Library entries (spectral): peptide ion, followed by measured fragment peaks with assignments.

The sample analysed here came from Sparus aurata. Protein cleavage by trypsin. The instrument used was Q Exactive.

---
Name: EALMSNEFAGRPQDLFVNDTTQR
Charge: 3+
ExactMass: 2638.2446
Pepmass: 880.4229
Mz: [183.076, 197.128, 201.087, 218.543, 218.556, 237.996, 268.165, 296.160, 307.143, 314.171, 341.145, 346.722, 351.202, 358.916, 407.375, 451.355, 453.200, 505.272, 715.061, 719.351, 734.342, 764.340, 766.341, 795.401, 823.918, 833.410, 835.377, 859.204, 859.432, 914.459, 932.966, 933.467, 960.482, 980.476, 981.480, 988.483, 997.491, 997.987, 1046.000, 1048.968, 1054.505, 1089.516, 1093.562, 1098.025, 1102.492, 1108.111, 1155.045, 1163.542, 1204.958, 1220.588, 1280.541, 1302.520, 1433.698, 1769.023]
int: [0.215, 0.124, 0.961, 0.102, 0.089, 0.088, 0.272, 0.210, 0.120, 0.483, 0.139, 0.100, 0.243, 0.105, 0.117, 0.114, 0.118, 0.689, 0.116, 0.130, 0.315, 0.284, 0.151, 0.158, 0.456, 0.355, 0.120, 0.114, 0.338, 0.141, 0.667, 0.840, 0.217, 0.191, 0.262, 0.128, 0.234, 0.360, 0.119, 0.125, 0.551, 0.186, 0.427, 1.000, 0.186, 0.111, 0.135, 0.773, 0.128, 0.172, 0.411, 0.138, 0.454, 0.167]
assignment: ["b2-H2O", null, "b2", null, null, null, null, "b3-H2O", null, "b3", "internal PQD", null, null, null, null, null, null, "y4", null, null, "y6", null, null, "y13++", "y14++", "y7", null, null, "y15++", null, "y16++", "y16++ isotope", null, "y8", null, "y17-H2O++", "y17++", "y17++ isotope", "y18-NH3++", null, "y18++", "y19-NH3++", "y9", "y19++", null, null, null, "y20++", null, null, null, null, "y12", null]
Chance of being right: 99%

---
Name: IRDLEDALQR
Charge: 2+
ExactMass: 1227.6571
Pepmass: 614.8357
Mz: [86.097, 101.071, 110.072, 129.102, 130.086, 139.586, 158.516, 162.634, 175.119, 193.188, 196.553, 253.165, 270.392, 288.201, 355.797, 356.930, 385.218, 420.349, 487.297, 602.321, 623.145, 623.196, 638.152, 731.358, 742.370, 786.191, 786.255, 801.451, 813.408, 844.452, 926.491, 959.474, 1081.244, 1187.864]
int: [1.000, 0.188, 0.227, 0.302, 0.274, 0.157, 0.177, 0.190, 0.658, 0.165, 0.190, 0.229, 0.167, 0.179, 0.178, 0.195, 0.232, 0.169, 0.807, 0.226, 0.173, 0.167, 0.204, 0.218, 0.677, 0.243, 0.222, 0.215, 0.340, 0.221, 0.319, 0.224, 0.196, 0.202]
assignment: ["imm(L/I)", "imm(Q)", null, null, null, null, null, null, "y1", null, null, "b2-NH3", null, null, null, null, "b3", null, "y4", "y5", null, null, null, null, "b6", null, null, null, "b7", "y7", "b8", "y8", null, null]
Chance of being right: 99%